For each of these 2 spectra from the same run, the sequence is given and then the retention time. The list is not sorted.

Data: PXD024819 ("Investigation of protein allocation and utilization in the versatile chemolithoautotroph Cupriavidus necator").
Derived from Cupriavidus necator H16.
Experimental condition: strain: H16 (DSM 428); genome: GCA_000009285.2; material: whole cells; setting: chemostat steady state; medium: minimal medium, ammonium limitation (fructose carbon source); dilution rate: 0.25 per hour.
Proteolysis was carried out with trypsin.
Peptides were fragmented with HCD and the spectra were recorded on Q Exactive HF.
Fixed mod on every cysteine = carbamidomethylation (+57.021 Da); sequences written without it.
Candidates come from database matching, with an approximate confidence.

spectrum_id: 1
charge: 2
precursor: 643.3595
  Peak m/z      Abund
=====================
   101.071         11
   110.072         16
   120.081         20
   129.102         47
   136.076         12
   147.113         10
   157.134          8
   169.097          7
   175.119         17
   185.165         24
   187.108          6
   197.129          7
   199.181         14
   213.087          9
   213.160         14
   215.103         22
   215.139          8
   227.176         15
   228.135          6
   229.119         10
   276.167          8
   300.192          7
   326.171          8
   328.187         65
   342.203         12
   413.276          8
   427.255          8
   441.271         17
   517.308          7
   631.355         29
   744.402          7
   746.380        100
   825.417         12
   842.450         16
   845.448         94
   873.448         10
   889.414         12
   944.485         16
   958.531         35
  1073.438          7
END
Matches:
1. VDILVN[Deamidated]NAGITR | probable, 95%
Labelled peaks: 175.119 (y1) | 185.165 (internal LV-CO) | 187.108 (a2) | 197.129 (internal IT-H2O) | 199.181 (internal IL-CO) | 213.160 (internal LV) | 215.103 (b2) | 215.139 (internal IT) | 227.176 (internal IL) | 229.119 (internal DI) | 276.167 (y2) | 300.192 (a3) | 328.187 (b3) | 342.203 (internal DIL) | 413.276 (a4) | 441.271 (b4) | 517.308 (y5) | 631.355 (y6) | 746.380 (y7) | 845.448 (y8) | 958.531 (y9)
Eluted at 42.0 min

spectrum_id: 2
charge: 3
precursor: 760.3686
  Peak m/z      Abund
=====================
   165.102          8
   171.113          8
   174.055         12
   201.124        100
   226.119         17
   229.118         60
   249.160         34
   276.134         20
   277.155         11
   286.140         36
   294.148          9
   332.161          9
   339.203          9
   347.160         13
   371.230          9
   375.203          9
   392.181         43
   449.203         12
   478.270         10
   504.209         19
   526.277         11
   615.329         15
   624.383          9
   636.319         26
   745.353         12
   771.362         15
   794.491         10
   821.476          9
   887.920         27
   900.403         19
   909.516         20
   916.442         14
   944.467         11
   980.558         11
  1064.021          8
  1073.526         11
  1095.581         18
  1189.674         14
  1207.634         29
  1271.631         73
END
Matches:
1. DIYLGDIW[Dioxidation]PTSEEIHALM[Oxidation]K | probable, 90%
Labelled peaks: 171.113 (internal LG) | 201.124 (a2) | 229.118 (b2) | 249.160 (internal IY-CO) | 277.155 (internal IY) | 286.140 (internal LGD) | 294.148 (y2) | 332.161 (internal IW[Dioxidation]) | 392.181 (b3) | 449.203 (internal YLGD) | 478.270 (y4) | 504.209 (internal GDIW[Dioxidation]) | 615.329 (y5) | 636.319 (y11++) | 745.353 (y12++) | 887.920 (y15++) | 944.467 (y16++) | 1073.526 (y9) | 1207.634 (y11-CH4SO) | 1271.631 (y11)
Eluted at 57.5 min